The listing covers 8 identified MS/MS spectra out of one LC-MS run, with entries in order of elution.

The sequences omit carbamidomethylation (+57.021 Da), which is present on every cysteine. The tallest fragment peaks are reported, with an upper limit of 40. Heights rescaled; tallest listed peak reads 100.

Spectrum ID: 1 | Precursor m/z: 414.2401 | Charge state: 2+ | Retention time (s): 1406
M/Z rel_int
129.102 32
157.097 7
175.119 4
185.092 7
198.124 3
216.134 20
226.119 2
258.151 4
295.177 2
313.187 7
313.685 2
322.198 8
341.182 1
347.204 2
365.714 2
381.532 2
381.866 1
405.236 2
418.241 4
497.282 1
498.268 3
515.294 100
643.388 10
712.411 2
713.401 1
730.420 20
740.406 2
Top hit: PSKPAATR
Match probability: 0.99
Identified fragments: 175.119 (y1); 347.204 (y3); 418.241 (y4); 515.294 (y5); 258.151 (y5^2); 643.388 (y6); 322.198 (y6^2); 730.420 (y7); 365.714 (y7^2); 185.092 (b2); 313.187 (b3); 497.282 (y5-18); 498.268 (y5-17); 313.685 (y6-17^2); 712.411 (y7-18); 713.401 (y7-17); 295.177 (b3-18); 157.097 (a2); 405.236 (p-18^2); 198.124 (int SK-18); 216.134 (int SK); 341.182 (int PAAT)

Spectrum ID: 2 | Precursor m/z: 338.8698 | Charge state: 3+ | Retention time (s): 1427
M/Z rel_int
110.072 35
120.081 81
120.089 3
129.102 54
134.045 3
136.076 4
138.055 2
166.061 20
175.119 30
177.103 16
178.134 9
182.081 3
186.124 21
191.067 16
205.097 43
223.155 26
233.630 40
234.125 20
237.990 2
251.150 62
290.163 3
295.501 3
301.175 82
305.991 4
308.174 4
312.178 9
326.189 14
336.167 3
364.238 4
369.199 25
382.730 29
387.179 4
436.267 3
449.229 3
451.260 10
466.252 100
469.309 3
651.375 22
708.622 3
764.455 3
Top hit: LHLGKPGHR
Match probability: 0.99
Identified fragments: 175.119 (y1); 312.178 (y2); 369.199 (y3); 466.252 (y4); 233.630 (y4^2); 651.375 (y6); 326.189 (y6^2); 764.455 (y7); 382.730 (y7^2); 451.260 (y8^2); 301.175 (y8^3); 251.150 (b2); 364.238 (b3); 449.229 (y4-17); 223.155 (a2); 186.124 (int GK); 308.174 (int HLG); 436.267 (int HLGK); 110.072 (imm H)

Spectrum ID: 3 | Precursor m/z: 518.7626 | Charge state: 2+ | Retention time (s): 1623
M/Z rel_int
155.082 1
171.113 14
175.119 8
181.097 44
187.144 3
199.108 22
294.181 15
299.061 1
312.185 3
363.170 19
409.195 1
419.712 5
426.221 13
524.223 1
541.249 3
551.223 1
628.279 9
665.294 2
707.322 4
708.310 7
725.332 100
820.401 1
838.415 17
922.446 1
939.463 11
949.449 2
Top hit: PTLPSDNHR
Match probability: 0.99
Identified fragments: 175.119 (y1); 426.221 (y3); 541.249 (y4); 628.279 (y5); 363.170 (y6^2); 838.415 (y7); 419.712 (y7^2); 939.463 (y8); 199.108 (b2); 409.195 (y3-17); 524.223 (y4-17); 820.401 (y7-18); 922.446 (y8-17); 181.097 (b2-18); 294.181 (b3-18); 171.113 (a2); 551.223 (int PSDNH)

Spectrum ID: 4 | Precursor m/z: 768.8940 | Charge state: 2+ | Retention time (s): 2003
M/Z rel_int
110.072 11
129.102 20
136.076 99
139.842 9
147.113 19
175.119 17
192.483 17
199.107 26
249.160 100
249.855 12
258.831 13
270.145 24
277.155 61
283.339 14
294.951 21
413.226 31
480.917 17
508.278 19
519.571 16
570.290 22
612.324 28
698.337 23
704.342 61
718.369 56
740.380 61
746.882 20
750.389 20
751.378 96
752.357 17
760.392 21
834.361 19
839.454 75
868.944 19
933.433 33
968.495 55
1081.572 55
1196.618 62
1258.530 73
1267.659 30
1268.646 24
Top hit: TPAADLEVQQATHR
Match probability: 0.99
Identified fragments: 175.119 (y1); 413.226 (y3); 612.324 (y5); 740.380 (y6); 839.454 (y7); 968.495 (y8); 1081.572 (y9); 1196.618 (y10); 1267.659 (y11); 718.369 (y13^2); 199.107 (b2); 270.145 (b3); 698.337 (b7); 760.392 (p-17^2); 110.072 (imm H)

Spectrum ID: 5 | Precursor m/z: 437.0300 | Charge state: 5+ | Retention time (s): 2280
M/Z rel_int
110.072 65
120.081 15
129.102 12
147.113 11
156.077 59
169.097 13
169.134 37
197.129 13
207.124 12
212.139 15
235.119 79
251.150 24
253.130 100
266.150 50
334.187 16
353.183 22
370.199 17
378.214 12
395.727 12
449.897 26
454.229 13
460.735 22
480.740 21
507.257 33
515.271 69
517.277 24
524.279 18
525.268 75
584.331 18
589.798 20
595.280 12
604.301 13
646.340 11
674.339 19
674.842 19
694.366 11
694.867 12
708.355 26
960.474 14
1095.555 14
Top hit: TASPPAIPVHLHPHQTMIPH
Match probability: 0.90
Identified fragments: 156.077 (y1); 253.130 (y2); 960.474 (y8); 480.740 (y8^2); 674.339 (y11^2); 449.897 (y11^3); 515.271 (y13^3); 454.229 (b5); 525.268 (b6); 235.119 (y2-18); 708.355 (y6-18); 507.257 (b6-18); 169.097 (int PA); 169.134 (int PV-28); 197.129 (int PV); 251.150 (int HL); 266.150 (int PPA); 334.187 (int PVH); 353.183 (int ASPP); 584.331 (int PVHLH); 110.072 (imm H); 674.842 (y11^2+i)

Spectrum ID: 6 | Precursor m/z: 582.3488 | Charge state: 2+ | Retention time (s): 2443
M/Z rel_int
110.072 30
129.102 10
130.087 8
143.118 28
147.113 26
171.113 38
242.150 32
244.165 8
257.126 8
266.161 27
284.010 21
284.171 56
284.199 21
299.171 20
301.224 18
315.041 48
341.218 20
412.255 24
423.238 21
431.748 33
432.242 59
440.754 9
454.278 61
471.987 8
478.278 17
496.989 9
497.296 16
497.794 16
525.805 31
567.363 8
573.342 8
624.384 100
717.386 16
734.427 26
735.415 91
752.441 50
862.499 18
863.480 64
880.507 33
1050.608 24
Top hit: LGLQQGIGLHK
Match probability: 0.99
Identified fragments: 147.113 (y1); 284.171 (y2); 454.278 (y4); 567.363 (y5); 624.384 (y6); 752.441 (y7); 880.507 (y8); 440.754 (y8^2); 497.296 (y9^2); 1050.608 (y10); 525.805 (y10^2); 171.113 (b2); 284.199 (b3); 412.255 (b4); 129.102 (y1-18); 130.087 (y1-17); 266.161 (y2-18); 735.415 (y7-17); 863.480 (y8-17); 432.242 (y8-17^2); 143.118 (a2); 573.342 (p-18^2); 242.150 (int LQ); 257.126 (int QQ); 299.171 (int GLQ); 341.218 (int GIGL); 110.072 (imm H); 497.794 (y9^2+i)

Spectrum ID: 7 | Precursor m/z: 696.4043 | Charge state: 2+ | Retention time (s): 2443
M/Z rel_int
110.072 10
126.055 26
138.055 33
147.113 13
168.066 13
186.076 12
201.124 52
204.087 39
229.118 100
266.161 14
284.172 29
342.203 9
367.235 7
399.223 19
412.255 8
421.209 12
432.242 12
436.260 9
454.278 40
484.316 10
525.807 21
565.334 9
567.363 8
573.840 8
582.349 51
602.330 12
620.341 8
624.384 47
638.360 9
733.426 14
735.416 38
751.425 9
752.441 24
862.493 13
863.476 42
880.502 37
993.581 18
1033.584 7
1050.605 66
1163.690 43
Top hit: VELGLQQGIGLHK
Match probability: 0.99
Identified fragments: 147.113 (y1); 284.172 (y2); 454.278 (y4); 567.363 (y5); 624.384 (y6); 752.441 (y7); 880.502 (y8); 993.581 (y9); 1050.605 (y10); 525.807 (y10^2); 1163.690 (y11); 582.349 (y11^2); 229.118 (b2); 342.203 (b3); 399.223 (b4); 266.161 (y2-18); 735.416 (y7-17); 863.476 (y8-17); 432.242 (y8-17^2); 1033.584 (y10-17); 573.840 (y11-17^2); 638.360 (y12-17^2); 201.124 (a2); 412.255 (int LGLQ); 110.072 (imm H)

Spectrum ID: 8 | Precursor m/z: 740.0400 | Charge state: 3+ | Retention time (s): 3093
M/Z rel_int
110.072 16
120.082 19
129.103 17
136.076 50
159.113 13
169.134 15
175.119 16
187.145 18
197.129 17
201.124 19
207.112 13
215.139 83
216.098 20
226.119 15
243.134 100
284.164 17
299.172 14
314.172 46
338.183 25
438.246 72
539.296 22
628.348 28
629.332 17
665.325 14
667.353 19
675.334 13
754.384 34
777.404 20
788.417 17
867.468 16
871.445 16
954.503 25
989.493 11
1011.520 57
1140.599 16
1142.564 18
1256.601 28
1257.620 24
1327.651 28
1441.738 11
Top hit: LEAYSTLLANMGSLSQTPGHK
Match probability: 0.99
Identified fragments: 438.246 (y4); 539.296 (y5); 667.353 (y6); 754.384 (y7); 867.468 (y8); 954.503 (y9); 1011.520 (y10); 1142.564 (y11); 1256.601 (y12); 1327.651 (y13); 777.404 (y15^2); 871.445 (y17^2); 243.134 (b2); 314.172 (b3); 129.103 (y1-18); 215.139 (a2); 201.124 (int SL); 216.098 (int SQ); 299.172 (int LAN); 110.072 (imm H); 136.076 (imm Y)

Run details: Sample species: Homo sapiens. Frag. method: HCD.